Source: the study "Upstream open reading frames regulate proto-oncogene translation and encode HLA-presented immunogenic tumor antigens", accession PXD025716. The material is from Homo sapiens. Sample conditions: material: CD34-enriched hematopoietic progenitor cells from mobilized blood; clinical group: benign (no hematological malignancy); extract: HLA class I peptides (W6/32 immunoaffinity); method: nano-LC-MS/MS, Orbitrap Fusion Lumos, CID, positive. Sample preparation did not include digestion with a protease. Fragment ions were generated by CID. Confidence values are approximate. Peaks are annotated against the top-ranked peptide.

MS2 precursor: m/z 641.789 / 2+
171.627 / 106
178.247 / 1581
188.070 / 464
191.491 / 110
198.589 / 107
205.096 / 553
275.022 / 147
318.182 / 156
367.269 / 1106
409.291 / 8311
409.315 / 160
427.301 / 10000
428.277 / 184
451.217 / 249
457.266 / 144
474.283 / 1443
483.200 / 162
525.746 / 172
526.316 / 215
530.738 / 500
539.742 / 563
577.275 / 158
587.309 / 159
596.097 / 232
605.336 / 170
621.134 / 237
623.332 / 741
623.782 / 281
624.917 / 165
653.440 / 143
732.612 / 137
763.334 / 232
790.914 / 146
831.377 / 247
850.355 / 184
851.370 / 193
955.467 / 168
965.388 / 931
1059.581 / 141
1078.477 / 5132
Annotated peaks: 205.096: y1 +W | 318.182: y2 +L | 577.275: b5 | 763.334: b7 +AD | 850.355: b8 +S | 965.388: b9 +D | 483.200: b9^2 | 1078.477: b10 +L | 539.742: b10^2 | 530.738: b10-H2O^2
Shortlist: {"REFGSADSDLW": "secure, 99%"}
Mods: none
Formula: C56H79N15O20
Calculated monoisotopic mass: 1281.5626 Da
Intensity explained: 24%
Cleavages seen: 5 of 10
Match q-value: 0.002
Species: Homo sapiens
Observed mass: 1281.563 Da
Order not fixed by the main ion series: R1-S5, A6-D7